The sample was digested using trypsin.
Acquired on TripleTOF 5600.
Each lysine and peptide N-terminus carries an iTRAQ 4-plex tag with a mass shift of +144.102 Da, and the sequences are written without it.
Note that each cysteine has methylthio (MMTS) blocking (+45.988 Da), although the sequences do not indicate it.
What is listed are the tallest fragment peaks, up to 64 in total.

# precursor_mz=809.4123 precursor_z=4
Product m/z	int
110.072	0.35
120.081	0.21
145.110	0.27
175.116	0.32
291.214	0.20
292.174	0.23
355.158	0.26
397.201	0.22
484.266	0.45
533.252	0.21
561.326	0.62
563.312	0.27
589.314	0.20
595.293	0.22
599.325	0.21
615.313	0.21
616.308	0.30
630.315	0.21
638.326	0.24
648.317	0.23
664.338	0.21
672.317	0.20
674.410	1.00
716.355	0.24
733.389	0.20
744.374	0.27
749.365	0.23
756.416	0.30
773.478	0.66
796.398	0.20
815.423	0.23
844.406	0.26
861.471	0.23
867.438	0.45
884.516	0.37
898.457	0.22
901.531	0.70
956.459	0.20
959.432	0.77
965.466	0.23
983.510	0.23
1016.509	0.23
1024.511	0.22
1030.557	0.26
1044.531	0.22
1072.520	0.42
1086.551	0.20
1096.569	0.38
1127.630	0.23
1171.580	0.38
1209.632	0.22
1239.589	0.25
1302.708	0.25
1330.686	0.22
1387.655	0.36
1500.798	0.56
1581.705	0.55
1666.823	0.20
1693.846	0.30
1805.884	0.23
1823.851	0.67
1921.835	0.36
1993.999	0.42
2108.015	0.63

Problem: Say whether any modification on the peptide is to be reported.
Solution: None.

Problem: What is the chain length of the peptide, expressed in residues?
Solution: Residue count: 30.

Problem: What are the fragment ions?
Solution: [(175.116, "y1 +R"), (561.326, "y5"), (674.410, "y6 +I"), (773.478, "y7 +V"), (901.531, "y8 +Q"), (1127.630, "y10 +PE"), (484.266, "b4"), (615.313, "b5 +M"), (716.355, "b6 +T"), (844.406, "b8 +GA"), (959.432, "b9 +D"), (1072.520, "b10 +I"), (1171.580, "b11 +V"), (1387.655, "b13 +SE"), (1581.705, "b15 +HG"), (1823.851, "b17 +IE"), (1993.999, "b19 +VA"), (2108.015, "b20 +N"), (884.516, "y8-17"), (1805.884, "b17-18"), (355.158, "int PEQ"), (110.072, "Imm-H")]

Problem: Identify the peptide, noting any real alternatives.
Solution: GPGQMTGADIVSEHGIEVANPEQVIATLTR [very strong]

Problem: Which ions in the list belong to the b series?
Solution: b4, b5, b6, b8, b9, b10, b11, b13, b15, b17, b19 and b20.

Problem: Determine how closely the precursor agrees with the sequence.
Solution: Computed m/z 809.4191, giving -8.4 ppm error.

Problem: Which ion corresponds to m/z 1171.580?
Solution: Peak at m/z 1171.580, assigned b11: the first 11 residues (GPGQMTGADIV), charge 1+.